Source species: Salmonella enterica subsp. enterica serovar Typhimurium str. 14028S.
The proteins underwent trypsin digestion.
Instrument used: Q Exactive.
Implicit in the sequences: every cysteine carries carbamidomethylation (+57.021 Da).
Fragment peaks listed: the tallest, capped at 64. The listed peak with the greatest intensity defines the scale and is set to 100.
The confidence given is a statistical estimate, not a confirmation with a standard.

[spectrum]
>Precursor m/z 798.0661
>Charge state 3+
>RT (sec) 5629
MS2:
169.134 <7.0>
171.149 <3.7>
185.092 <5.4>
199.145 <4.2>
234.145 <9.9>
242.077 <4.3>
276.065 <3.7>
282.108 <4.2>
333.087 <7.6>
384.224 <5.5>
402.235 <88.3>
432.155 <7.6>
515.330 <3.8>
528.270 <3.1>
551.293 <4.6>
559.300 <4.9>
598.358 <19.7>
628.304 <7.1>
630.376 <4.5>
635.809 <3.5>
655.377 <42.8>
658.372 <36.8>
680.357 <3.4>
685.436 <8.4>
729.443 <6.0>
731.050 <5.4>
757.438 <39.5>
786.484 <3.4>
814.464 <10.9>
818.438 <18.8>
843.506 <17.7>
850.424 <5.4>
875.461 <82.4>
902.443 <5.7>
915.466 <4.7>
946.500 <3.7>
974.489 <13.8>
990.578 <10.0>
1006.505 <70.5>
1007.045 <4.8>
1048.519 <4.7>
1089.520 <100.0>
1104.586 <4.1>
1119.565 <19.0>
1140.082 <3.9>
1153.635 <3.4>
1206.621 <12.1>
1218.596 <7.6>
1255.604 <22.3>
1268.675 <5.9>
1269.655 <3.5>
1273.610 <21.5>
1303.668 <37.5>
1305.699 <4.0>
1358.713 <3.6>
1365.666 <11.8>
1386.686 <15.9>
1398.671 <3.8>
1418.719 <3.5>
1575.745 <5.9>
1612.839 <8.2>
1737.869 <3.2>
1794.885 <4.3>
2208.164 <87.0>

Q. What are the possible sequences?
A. IRSMAVVGCDPSIMGYGPVPASK [99%]

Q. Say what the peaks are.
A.
mz,ion
171.149,internal VV-CO
185.092,internal PS
199.145,internal VV
234.145,y2
276.065,internal CD
333.087,internal GCD
384.224,y4-H2O
402.235,y4
432.155,internal VGCD
551.293,y11-H2O^2+
559.300,b5
598.358,y6
628.304,b12-H2O^2+
630.376,a6
655.377,y7
658.372,b6
729.443,a7
757.438,b7
814.464,b8
818.438,y8
875.461,y9
946.500,a9
974.489,b9
1006.505,y10
1089.520,b10
1206.621,y12
1255.604,b12-H2O
1273.610,b12
1303.668,y13
1386.686,b13
Probably mixed in: LAPVGDKVTDKDYFGTGLGIAVR, 3+, precursor 798.10. Ions: y5 515.330, y7 685.436, y8 786.484, y9 843.506, y10 990.578, y11 1153.635, y15 1612.839, y21 2208.164